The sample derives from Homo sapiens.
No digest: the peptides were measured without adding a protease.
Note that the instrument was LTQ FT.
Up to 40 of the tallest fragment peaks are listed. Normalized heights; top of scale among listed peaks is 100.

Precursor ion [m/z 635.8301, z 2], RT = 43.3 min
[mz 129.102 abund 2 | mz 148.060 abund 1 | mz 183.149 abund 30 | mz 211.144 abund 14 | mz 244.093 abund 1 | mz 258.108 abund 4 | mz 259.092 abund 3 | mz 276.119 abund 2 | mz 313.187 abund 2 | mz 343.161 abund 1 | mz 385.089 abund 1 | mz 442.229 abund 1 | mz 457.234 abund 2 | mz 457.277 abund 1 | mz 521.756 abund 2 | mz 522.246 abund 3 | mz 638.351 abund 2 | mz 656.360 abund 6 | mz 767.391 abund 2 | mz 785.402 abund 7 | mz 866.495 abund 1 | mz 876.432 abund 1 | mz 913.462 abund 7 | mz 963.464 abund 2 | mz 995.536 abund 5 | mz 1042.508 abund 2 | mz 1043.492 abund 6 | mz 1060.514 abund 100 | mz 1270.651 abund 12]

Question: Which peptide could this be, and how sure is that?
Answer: {"PLPSKETIEQE": "99%"}

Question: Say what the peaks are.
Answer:
1060.514,y9
183.149,a2
211.144,b2
1270.651,p
656.360,int. PSKETI
1043.492,y9-NH3
995.536,b9
258.108,y2-H2O
259.092,y2-NH3
522.246,y9-NH3^2
1042.508,y9-H2O
963.464,y8
276.119,y2
521.756,y9-H2O^2
313.187,int. PSK
148.060,y1
876.432,y7
866.495,b8
442.229,int. PSKE

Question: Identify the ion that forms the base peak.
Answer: The ion at m/z 1060.514 is y9, corresponding to the last 9 residues (PSKETIEQE), charge 1+.

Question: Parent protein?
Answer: Thymosin beta-4 (TMSB4X, P62328), residues 28 to 38.